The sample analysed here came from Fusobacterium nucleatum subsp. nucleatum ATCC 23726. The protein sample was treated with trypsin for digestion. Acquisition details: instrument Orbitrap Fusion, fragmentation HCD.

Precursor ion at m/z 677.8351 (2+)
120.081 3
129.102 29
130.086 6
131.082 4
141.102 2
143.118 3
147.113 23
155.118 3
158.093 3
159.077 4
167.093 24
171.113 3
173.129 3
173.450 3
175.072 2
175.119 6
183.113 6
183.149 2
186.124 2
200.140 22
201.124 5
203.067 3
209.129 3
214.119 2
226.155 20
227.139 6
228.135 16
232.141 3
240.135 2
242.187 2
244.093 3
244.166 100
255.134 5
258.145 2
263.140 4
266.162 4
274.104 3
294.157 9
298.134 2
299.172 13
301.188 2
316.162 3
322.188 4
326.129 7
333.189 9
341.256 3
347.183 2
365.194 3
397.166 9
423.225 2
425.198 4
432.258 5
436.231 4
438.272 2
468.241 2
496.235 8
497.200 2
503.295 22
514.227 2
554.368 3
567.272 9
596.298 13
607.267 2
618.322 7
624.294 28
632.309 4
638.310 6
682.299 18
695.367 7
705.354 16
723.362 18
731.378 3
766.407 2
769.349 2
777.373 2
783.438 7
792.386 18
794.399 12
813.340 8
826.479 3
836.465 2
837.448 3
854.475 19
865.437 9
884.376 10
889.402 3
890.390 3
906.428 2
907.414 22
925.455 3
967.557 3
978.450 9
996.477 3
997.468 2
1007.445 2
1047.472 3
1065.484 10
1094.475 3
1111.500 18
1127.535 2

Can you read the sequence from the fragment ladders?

From precursor m/z 677.8351 and charge 2+, the neutral mass comes to 1353.656 Da.

y series, reading in from the C-terminus, initial value water plus a proton (19.018):
y1 147.113: +128.095 = K
y2 244.166: +97.053 = P
y? 632.309: +388.143 = a stretch of undetermined residues
y? 731.378: +99.069 = V
y? 925.455: +194.077 = H(+57.02)
y? 1127.535: +202.080 = maybe A + M, or T + T; order not shown
Intact peptide (MH+) less the final y ion: 227.13 = maybe A + R, or L/I + N, or Q + V; order not shown

Starting from a proton (1.007), the b series reads from the N-terminus:
b2 228.135: +227.128 = maybe A + R, or L/I + N, or Q + V; order not shown
b3 299.172: +71.037 = A
b? 624.294: +325.122 = a stretch of undetermined residues
b? 723.362: +99.068 = V
b? 794.399: +71.037 = A
b? 865.437: +71.038 = A
b? 996.477: +131.040 = M
b? 1111.500: +115.023 = D
Step from the last b ion to MH+ less water: 225.15 = maybe K + P; order not shown

Between the cleavages of b 299.172 and y 925.455, by the precursor mass: 131.04 = M

Result: {227.128}AMH[+57.0215]VAAMDPK, incomplete where a mass is shown.

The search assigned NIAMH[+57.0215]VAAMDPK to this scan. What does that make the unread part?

227.128 = NI (calculated 227.127)
The peptide's calculated mass is 1353.653 Da.

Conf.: highly likely, 90%
Annotation:
y1: 147.11
y2: 244.17
y6: 632.31
y7: 731.38
y8: 925.46
y10: 1127.54
b2: 228.14
b3: 299.17
b5: 624.29
b6: 723.36
b7: 794.40
b8: 865.44
b9: 996.48
b10: 1111.50
y1-H2O: 129.10
y1-NH3: 130.09
y2-H2O: 226.16
y2-NH3: 227.14
b5-NH3: 607.27
b6-H2O: 705.35
b7-NH3: 777.37
b10-NH3: 1094.48
a2: 200.14
a5: 596.30
a6: 695.37
a7: 766.41
int(VA-CO): 143.12
int(VA): 171.11
int(H[+57.0215]V-CO): 266.16
int(H[+57.0215]V): 294.16
int(MH[+57.0215]-CO): 298.13
int(MH[+57.0215]): 326.13
int(H[+57.0215]VA): 365.19
int(AMH[+57.0215]): 397.17
int(MH[+57.0215]V): 425.20
int(H[+57.0215]VAA): 436.23
int(AMH[+57.0215]V): 496.24